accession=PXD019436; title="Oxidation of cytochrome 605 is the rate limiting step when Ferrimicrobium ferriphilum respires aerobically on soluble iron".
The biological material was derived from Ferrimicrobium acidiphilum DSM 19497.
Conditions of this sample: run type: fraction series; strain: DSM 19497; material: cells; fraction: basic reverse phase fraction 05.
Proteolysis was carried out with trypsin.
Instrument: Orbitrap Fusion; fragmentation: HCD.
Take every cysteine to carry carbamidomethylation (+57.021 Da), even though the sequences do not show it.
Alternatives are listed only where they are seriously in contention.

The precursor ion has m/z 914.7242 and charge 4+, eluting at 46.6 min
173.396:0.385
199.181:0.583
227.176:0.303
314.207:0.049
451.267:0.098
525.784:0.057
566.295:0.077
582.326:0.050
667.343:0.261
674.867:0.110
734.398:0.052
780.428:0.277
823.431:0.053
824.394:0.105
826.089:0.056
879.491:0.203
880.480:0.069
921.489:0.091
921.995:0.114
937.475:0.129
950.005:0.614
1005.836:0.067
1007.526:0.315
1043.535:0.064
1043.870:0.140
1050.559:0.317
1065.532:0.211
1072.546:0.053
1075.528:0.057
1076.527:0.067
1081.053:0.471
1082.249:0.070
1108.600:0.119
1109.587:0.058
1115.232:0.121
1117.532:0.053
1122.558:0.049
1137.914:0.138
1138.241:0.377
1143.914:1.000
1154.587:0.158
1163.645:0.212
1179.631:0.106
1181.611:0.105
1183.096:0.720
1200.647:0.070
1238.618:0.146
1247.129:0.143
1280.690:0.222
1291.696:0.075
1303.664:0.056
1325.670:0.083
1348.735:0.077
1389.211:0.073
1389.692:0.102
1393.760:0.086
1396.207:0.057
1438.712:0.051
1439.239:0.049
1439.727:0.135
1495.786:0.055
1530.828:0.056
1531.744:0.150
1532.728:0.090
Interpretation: IISVDLHSGQIQGFFDGPVDHLTATQVLTDYLR
Estimated probability: 99%
Mods: none; Molecular formula: C165H255N43O51; Monoisotopic mass: 3654.8682 Da; Precursor error: -0.1 ppm; Intensity explained: 75%; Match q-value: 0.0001; Neutral mass: 3654.868 Da; Residues whose order the peaks leave open: V4-D5, G9-Q10, P18-V19, T25-Q26, Y31-R33
Marked peaks:
173.396:0.385 unassigned
199.181:0.583 a2
227.176:0.303 b2
314.207:0.049 b3
451.267:0.098 y3
525.784:0.057 b10++
566.295:0.077 y4
582.326:0.050 b11++
667.343:0.261 y5
674.867:0.110 b13++
734.398:0.052 unassigned
780.428:0.277 y6
823.431:0.053 y14++
824.394:0.105 unassigned
826.089:0.056 unassigned
879.491:0.203 y7
880.480:0.069 unassigned
921.489:0.091 y16++
921.995:0.114 y16++ isotope
937.475:0.129 unassigned
950.005:0.614 y17++
1005.836:0.067 y27+++
1007.526:0.315 y18++
1043.535:0.064 y28+++
1043.870:0.140 y28+++ isotope
1050.559:0.317 b10
1065.532:0.211 unassigned
1072.546:0.053 y19-NH3++
1075.528:0.057 unassigned
1076.527:0.067 unassigned
1081.053:0.471 y19++
1082.249:0.070 unassigned
1108.600:0.119 y9
1109.587:0.058 unassigned
1115.232:0.121 unassigned
1117.532:0.053 unassigned
1122.558:0.049 unassigned
1137.914:0.138 unassigned
1138.241:0.377 unassigned
1143.914:1.000 y31+++
1154.587:0.158 y20++
1163.645:0.212 b11
1179.631:0.106 y10
1181.611:0.105 y32+++
1183.096:0.720 y21++
1200.647:0.070 unassigned
1238.618:0.146 y22-NH3++
1247.129:0.143 y22++
1280.690:0.222 y11
1291.696:0.075 b12
1303.664:0.056 y23++
1325.670:0.083 unassigned
1348.735:0.077 b13
1389.211:0.073 b26++
1389.692:0.102 unassigned
1393.760:0.086 y12
1396.207:0.057 y25++
1438.712:0.051 unassigned
1439.239:0.049 unassigned
1439.727:0.135 y26++
1495.786:0.055 b14
1530.828:0.056 y13
1531.744:0.150 unassigned
1532.728:0.090 unassigned